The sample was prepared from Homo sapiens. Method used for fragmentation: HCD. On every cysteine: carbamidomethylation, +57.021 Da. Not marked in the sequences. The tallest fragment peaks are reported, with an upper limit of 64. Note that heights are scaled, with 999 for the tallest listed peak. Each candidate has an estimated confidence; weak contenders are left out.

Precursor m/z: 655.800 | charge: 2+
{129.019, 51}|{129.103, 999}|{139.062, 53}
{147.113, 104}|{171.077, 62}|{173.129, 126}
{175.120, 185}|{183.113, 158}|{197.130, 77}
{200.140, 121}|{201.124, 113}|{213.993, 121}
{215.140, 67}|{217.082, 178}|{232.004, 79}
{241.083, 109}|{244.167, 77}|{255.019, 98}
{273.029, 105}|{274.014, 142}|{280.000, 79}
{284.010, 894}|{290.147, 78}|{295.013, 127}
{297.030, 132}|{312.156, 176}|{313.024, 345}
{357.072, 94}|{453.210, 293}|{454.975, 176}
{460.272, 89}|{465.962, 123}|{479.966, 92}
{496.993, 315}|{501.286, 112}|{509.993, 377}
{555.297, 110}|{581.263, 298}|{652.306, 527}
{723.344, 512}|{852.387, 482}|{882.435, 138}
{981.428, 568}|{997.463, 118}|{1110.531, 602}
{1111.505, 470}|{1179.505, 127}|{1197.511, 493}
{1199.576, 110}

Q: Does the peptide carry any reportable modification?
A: None.

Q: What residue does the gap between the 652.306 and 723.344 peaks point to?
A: The interval measures 71.038 and matches alanine (A), residue mass 71.037.

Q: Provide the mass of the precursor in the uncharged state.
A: Take the m/z, subtract 1.00728, multiply what remains by 2, and you get 1309.585 Da.

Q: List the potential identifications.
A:
#1 ISEEEAAQYDR - secure, 99%

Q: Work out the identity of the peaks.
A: 173.129 is a2, 175.120 is y1, 183.113 is b2-18, 201.124 is b2, 290.147 is y2, 312.156 is b3-18, 453.210 is y3, 581.263 is y4, 652.306 is y5, 723.344 is y6, 852.387 is y7, 981.428 is y8, 1179.505 is y10-18, 1197.511 is y10